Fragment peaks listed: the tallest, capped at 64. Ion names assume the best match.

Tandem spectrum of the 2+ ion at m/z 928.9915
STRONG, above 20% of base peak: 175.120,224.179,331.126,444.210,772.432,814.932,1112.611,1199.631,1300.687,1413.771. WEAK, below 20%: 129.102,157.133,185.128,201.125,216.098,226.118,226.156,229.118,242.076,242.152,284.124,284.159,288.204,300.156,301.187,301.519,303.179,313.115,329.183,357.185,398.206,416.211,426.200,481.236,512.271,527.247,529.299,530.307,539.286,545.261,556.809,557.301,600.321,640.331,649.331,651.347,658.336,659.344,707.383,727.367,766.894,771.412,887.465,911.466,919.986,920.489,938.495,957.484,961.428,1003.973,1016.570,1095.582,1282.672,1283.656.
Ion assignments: y11+ (1300.687), y9+ (1112.611), y10+ (1199.631), b5+ (444.210), y6+ (772.432), DSGA internal (331.126), y15++ (814.932), y12+ (1413.771), y1+ (175.120), y4+ (530.307), y7+ (887.465), precursor-NH3++ (920.489), SGA internal (216.098), b6+ (557.301), y12++ (707.383), b5-H2O+ (426.200), y9++ (556.809), SGAI internal (329.183), y11-H2O+ (1282.672), precursor-H2O++ (919.986), b2+ (229.118), y14++ (771.412), y2+ (303.179), y5+ (659.344), b7-H2O+ (640.331), y11-NH3+ (1283.656), a6+ (529.299), LQ internal (242.152), y9-NH3+ (1095.582), b6-H2O+ (539.286), AI-CO internal (157.133), AI internal (185.128), b8-H2O+ (727.367), b7+ (658.336), a2+ (201.125), PK internal (226.156), y10++ (600.321)
Potential peptides: {"LDSGAITSPKDLENLQR": 0.99}
Elemental formula: C78H133N23O29 | Calculated mass: 1855.9640 Da | Mass error: +2.4 ppm | Intensity explained: 76% | Cleavages seen: 12 of 16 | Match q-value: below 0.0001 | From protein: C4-type zinc ribbon domain-containing protein (OGH68_10120, A0ABY6IJV6) | Protein's organism: Streptomyces peucetius | Measured neutral mass: 1855.968 Da | Order not fixed by the main ion series: L1-D2, G4-A5, P9-K10, N14-L15

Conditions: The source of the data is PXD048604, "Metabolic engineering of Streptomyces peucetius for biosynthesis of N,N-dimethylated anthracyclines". Taxonomy: Streptomyces peucetius subsp. caesius. The protein sample was treated with trypsin for digestion. Instrument used: Q Exactive HF. Fragmentation used: HCD.